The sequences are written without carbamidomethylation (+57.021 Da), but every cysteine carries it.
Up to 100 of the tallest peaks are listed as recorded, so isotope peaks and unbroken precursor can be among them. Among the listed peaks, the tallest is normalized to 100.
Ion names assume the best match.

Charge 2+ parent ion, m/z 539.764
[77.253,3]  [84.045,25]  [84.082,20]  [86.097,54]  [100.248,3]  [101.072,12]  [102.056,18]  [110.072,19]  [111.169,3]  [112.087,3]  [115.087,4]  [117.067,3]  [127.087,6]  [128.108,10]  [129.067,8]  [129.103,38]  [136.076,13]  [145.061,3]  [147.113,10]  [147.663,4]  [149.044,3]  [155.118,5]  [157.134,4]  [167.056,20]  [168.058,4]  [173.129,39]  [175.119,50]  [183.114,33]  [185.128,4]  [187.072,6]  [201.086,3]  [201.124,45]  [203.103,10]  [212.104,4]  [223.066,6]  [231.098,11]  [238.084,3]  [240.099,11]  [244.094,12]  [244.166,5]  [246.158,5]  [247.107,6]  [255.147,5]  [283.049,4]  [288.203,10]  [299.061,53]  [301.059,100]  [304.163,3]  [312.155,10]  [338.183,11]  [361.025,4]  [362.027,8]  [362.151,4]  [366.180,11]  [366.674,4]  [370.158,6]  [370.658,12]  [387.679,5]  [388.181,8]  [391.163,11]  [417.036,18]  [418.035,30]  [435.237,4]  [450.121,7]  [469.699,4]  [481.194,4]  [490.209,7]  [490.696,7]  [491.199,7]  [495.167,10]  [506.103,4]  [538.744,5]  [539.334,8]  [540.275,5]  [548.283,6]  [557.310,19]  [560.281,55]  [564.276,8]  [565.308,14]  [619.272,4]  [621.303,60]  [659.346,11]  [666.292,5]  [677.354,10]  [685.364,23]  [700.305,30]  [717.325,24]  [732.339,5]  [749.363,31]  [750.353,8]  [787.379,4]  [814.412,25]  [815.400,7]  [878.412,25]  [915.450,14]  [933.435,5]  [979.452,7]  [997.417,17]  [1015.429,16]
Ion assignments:
m/z 175.119: y1 +R
m/z 288.203: y2 +I
m/z 435.237: y3 +M(ox)
m/z 564.276: y4 +E
m/z 621.303: y5 +G
m/z 749.363: y6 +Q
m/z 878.412: y7 +E
m/z 979.452: y8 +T
m/z 201.124: b2 +VT
m/z 685.364: y6-CH4SO
m/z 732.339: y6-NH3
m/z 366.180: y6-H2O^2+
m/z 366.674: y6-NH3^2+
m/z 814.412: y7-CH4SO
m/z 915.450: y8-CH4SO
m/z 183.114: b2-H2O
m/z 312.155: b3-H2O
m/z 173.129: a2
m/z 84.045: immonium E-H2O
m/z 86.097: immonium L/I
m/z 101.072: immonium Q
m/z 102.056: immonium E
m/z 112.087: immonium R-NH3
Shortlist: {"VTEQGEM(ox)IR": 0.99}
Mods: oxidation on M7
Molecular formula: C43H75N13O17S
Theoretical neutral mass: 1077.5125 Da
Backbone bonds with an ion: 8 of 8
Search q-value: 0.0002
Neutral mass: 1077.513 Da
Residues whose order the peaks leave open: none

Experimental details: Origin (species): Enterobacter cloacae. Sample details: strain: ATCC 23355; material: cell lysate; extract: streptavidin enrichment of click-labelled proteins. Proteolytic enzyme: trypsin. Note that the instrument was Q Exactive Plus. Where isotope peaks gave a fragment's charge, it was converted to its singly charged m/z.